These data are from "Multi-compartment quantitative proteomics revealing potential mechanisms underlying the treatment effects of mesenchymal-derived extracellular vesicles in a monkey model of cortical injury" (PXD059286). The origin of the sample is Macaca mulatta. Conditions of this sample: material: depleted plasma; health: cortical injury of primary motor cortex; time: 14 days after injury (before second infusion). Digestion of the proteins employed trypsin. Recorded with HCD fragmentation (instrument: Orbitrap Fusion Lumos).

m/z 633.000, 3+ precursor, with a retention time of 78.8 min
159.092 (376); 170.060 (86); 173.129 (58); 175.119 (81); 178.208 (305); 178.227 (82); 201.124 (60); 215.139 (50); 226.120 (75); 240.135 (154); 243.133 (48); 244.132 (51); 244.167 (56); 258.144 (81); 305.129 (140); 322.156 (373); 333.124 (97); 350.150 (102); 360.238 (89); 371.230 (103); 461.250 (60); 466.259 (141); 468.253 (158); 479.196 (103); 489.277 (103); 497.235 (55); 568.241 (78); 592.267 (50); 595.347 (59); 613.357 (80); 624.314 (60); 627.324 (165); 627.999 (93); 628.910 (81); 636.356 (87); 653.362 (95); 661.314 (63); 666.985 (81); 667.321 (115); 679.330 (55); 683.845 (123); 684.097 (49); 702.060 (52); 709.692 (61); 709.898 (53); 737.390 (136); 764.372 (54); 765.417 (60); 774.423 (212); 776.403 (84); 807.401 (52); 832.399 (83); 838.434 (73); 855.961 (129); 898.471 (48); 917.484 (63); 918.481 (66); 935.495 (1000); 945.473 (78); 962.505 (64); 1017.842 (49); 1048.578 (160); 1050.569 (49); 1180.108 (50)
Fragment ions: y1 175.119; y3 360.238; y4 489.277; y5 636.356; y6 737.390; y7 838.434; y8 935.495; y8++ 468.253; y9 1048.578; y11++ 653.362; y12++ 709.898; y13++ 774.423; y14++ 855.961; b2 350.150; b3 479.196; b4 592.267; b7 962.505; y8-H2O 917.484; y8-NH3 918.481; y13-H2O++ 765.417; b6-NH3 832.399; b7-NH3 945.473; a2 322.156; p-NH3+++ 627.324; internal EI-CO 215.139; internal EK-H2O 240.135; internal EI 243.133; internal EK 258.144; internal IEK 371.230; immonium W 159.092
Peptide call: WYEIEKIPTTFEKGR
Estimated confidence: 99%
Theoretical neutral mass: 1895.9781 Da | Intensity explained: 62% | Bonds covered: 12 of 14 | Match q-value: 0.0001 | Source protein: Apolipoprotein D (APOD, F7FST1) | Residues: 46-60 | Neutral mass: 1895.978 Da